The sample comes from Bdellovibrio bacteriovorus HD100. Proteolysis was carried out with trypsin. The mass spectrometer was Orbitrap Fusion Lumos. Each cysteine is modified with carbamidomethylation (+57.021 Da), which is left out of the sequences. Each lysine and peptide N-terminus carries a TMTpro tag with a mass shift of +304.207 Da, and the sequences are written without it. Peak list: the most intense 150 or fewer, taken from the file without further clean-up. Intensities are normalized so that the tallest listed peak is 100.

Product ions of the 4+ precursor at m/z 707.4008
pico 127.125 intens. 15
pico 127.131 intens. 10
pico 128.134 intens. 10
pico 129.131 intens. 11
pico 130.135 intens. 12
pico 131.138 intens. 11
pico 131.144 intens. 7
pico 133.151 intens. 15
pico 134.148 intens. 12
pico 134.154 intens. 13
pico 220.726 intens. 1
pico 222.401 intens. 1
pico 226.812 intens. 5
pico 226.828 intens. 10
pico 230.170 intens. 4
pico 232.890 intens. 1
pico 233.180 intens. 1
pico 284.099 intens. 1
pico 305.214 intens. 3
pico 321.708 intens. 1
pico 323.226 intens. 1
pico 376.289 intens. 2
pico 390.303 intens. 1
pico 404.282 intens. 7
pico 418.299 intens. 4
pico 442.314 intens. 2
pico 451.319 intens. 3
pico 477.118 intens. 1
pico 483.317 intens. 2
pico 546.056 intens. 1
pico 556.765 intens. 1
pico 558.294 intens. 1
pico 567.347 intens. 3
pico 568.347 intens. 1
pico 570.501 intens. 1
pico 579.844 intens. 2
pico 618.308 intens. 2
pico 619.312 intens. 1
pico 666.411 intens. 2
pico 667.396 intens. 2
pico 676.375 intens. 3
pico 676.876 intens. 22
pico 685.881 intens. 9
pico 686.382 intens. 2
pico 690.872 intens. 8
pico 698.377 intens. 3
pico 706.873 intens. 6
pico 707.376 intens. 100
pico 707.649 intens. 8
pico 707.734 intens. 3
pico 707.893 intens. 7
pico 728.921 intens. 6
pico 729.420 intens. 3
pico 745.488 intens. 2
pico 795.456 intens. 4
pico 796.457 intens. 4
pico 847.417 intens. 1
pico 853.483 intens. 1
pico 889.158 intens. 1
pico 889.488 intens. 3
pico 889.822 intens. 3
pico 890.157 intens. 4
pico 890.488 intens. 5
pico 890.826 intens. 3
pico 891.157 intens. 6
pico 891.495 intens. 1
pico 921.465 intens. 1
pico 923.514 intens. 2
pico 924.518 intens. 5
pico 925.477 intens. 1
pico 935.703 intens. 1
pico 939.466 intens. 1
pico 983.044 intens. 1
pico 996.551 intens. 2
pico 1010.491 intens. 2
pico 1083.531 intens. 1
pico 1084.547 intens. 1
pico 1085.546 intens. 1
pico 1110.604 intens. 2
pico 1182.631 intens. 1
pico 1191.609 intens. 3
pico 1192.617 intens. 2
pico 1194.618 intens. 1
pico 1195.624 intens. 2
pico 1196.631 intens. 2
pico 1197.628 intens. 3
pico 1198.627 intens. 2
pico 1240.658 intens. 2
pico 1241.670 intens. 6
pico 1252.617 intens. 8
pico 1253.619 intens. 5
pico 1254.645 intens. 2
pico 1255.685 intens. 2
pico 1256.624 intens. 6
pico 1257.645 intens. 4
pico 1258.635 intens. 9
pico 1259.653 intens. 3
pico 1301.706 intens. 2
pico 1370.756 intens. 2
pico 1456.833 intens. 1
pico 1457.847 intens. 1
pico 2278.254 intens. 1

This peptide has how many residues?
Length: 13 residues.

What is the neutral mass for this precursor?
2825.574 Da, the result of (m/z minus 1.00728) times 4.

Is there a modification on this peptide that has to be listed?
No modifications to list.

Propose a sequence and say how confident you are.
1) LKDFTQDPDCDKK: 99%

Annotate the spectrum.
y1 = 451.32 | y2(2+) = 442.31 | y4(2+) = 579.84 | y6 = 1370.76 | y6(2+) = 685.88 | b1 = 418.30 | b3(2+) = 483.32 | b7 = 1456.83 | b7(2+) = 728.92 | y5-18 = 1255.69 | y6-18(2+) = 676.88 | y12-17(2+) = 1196.63 | a1 = 390.30 | internal KDFT = 796.46 | tag ion = 305.21 | tag reporter = 127.13 | tag reporter = 127.13 | tag reporter = 128.13 | tag reporter = 129.13 | tag reporter = 130.14 | tag reporter = 131.14 | tag reporter = 131.14 | tag reporter = 133.15 | tag reporter = 134.15 | tag reporter = 134.15 | y6(2+) M+1 = 686.38 | b7(2+) M+1 = 729.42 | b7 M+1 = 1457.85